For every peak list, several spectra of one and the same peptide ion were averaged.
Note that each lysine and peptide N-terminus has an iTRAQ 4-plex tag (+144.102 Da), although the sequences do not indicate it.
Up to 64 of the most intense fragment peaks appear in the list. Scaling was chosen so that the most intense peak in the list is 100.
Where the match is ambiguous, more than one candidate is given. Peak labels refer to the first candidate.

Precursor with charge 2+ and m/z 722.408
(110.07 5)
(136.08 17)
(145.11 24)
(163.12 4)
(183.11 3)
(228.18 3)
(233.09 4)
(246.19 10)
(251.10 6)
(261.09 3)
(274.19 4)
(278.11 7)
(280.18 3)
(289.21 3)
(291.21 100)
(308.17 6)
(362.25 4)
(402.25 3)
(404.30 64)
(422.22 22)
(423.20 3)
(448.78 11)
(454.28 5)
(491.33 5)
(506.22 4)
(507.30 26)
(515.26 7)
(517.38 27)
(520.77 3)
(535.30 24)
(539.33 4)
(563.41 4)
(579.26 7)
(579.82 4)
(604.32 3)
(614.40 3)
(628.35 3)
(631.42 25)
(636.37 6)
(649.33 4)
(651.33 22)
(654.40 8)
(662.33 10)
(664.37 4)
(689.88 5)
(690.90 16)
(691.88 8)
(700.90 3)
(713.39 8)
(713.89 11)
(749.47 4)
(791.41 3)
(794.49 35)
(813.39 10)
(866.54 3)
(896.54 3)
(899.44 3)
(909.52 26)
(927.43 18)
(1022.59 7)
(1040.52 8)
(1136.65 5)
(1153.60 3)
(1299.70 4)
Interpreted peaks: 291.21 is y1; 404.30 is y2; 517.38 is y3; 631.42 is y4; 794.49 is y5; 909.52 is y6; 1022.59 is y7; 1136.65 is y8; 308.17 is b1; 422.22 is b2; 535.30 is b3; 813.39 is b5; 927.43 is b6; 1040.52 is b7; 1153.60 is b8; 274.19 is y1-NH3; 614.40 is y4-NH3; 280.18 is a1; 507.30 is a3; 899.44 is a6; 713.89 is precursor-NH3^2; 278.11 is int. YN; 506.22 is int. NIDY; 136.08 is imm. Y; 145.11 is whole tag
Match: YNIDYNLIK [near certain, 99%]
Molecular formula: C62[13C]6H106N14[15N]2O18
Calculated mass: 1442.8013 Da
Matched intensity: 69%
Cleavages seen: 8 of 8
Residues whose order the peaks leave open: none

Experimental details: Sample organism: Plasmodium falciparum. Fragmented by HCD.